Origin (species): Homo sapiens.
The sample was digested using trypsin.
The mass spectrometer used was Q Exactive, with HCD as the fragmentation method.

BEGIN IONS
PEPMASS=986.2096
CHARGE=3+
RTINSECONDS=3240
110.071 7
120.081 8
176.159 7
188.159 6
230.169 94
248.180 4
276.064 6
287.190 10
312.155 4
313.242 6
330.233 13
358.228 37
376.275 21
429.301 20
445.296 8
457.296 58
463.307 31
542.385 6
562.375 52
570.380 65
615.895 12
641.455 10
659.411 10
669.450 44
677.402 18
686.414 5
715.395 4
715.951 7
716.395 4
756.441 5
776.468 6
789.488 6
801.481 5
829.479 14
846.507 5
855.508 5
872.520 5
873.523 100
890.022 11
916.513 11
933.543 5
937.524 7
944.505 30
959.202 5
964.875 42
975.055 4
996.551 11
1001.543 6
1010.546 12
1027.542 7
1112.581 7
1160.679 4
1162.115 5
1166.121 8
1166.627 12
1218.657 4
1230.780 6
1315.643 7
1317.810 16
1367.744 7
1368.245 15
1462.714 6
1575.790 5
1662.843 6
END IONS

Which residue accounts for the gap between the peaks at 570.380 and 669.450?
Observed 99.070, residue mass 99.068, matched to valine (V).

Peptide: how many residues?
21 residues in total.

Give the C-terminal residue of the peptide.
K (lysine).

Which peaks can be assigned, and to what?
| m/z | ion |
|---|---|
| 120.081 | imm(F) |
| 230.169 | cleaved tag |
| 276.064 | int C[+57.0215]D |
| 287.190 | b(1) |
| 312.155 | int PVD |
| 330.233 | a(2) |
| 358.228 | b(2) |
| 376.275 | y(1) |
| 429.301 | a(3) |
| 445.296 | y(2)-18 |
| 457.296 | b(3) |
| 463.307 | y(2) |
| 542.385 | a(4) |
| 562.375 | y(3) |
| 570.380 | b(4) |
| 615.895 | y(7)(2+) |
| 641.455 | a(5) |
| 659.411 | y(8)(2+) |
| 669.450 | b(5) |
| 677.402 | y(4) |
| 715.951 | y(9)(2+) |
| 776.468 | y(5) |
| 789.488 | y(10)(2+) |
| 801.481 | a(6) |
| 829.479 | b(6) |
| 846.507 | y(11)(2+) |
| 855.508 | y(6)-18 |
| 873.523 | y(6) |
| 890.022 | y(12)(2+) |
| 916.513 | a(7) |
| 933.543 | y(13)(2+) |
| 944.505 | b(7) |
| 964.875 | p-64(3+) |
| 1027.542 | b(8)-64 |
| 1230.780 | y(7) |
| 1315.643 | b(11)-64 |
| 1317.810 | y(8) |
| 1462.714 | b(12)-64 |
| 1662.843 | b(14)-64 |

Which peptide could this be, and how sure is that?
[+229.1629]-GAVLVC[+57.0215]DM[+15.9949]SSNFLSK[+229.1629]PVDVSK[+229.1629]
Certainty: 99%
Alternative assignments: none close

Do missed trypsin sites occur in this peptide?
No site was missed.